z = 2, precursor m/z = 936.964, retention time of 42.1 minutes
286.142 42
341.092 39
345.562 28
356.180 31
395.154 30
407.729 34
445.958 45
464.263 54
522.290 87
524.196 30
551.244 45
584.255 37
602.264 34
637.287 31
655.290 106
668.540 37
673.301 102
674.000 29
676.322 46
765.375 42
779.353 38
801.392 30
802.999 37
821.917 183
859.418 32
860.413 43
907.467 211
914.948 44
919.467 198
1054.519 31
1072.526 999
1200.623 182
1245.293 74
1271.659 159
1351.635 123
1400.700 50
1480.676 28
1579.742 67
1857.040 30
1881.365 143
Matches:
1. TEIEEAKPN[Ammonia-loss]GALDEVFK | 70%
2. anything else | 30%
Neutral mass: 1871.913 Da
Explained peaks: 522.290 is y4 | 1072.526 is y10 | 1200.623 is y11 | 1271.659 is y12 | 1400.700 is y13 | 765.375 is y14^2 | 821.917 is y15^2 | 602.264 is b5 | 673.301 is b6 | 801.392 is b7 | 1351.635 is b13 | 676.322 is b13^2 | 1480.676 is b14 | 1579.742 is b15 | 1054.519 is y10-H2O | 584.255 is b5-H2O | 655.290 is b6-H2O | 551.244 is internal PN[Ammonia-loss]GALD

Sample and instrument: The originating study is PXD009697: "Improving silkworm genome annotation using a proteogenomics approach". Organism: Bombyx mori. The proteins were cleaved with trypsin. Acquisition was done on LTQ Orbitrap.